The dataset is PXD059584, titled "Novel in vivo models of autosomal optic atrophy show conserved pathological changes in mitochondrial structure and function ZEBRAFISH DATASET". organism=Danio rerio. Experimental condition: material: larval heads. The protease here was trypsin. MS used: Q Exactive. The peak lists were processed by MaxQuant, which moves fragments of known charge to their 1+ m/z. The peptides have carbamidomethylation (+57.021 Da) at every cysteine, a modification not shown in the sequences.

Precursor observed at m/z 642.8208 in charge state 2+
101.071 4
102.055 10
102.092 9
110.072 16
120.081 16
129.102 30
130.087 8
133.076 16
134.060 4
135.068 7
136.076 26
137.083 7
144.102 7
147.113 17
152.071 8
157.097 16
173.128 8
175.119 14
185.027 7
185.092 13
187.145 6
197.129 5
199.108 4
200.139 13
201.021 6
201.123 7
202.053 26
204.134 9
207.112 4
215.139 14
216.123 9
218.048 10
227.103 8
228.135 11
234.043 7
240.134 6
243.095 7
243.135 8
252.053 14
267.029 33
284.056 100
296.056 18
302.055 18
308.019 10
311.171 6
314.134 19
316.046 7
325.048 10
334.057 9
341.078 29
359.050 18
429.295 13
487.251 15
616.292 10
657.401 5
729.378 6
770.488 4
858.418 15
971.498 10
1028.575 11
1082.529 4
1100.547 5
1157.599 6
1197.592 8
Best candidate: SPELEIEGPEGK
Probability: 0.99
Next best: none in contention
PTMs: none
Formula: C55H89N13O22
Precursor error: +2.0 ppm
From protein: AHNAK nucleoprotein (ahnak, F1QZ50)
Location: 5410-5421
Stretches of unproven order: G8-E10
Ions assigned:
- 102.055: imm. E
- 129.102: y(1)-H2O
- 130.087: y(1)-NH3
- 147.113: y(1)
- 157.097: a(2)
- 185.092: b(2)
- 204.134: y(2)
- 314.134: b(3)
- 487.251: y(5)
- 616.292: y(6)
- 729.378: y(7)
- 858.418: y(8)
- 971.498: y(9)
- 1082.529: y(10)-H2O
- 1100.547: y(10)
- 1197.592: y(11)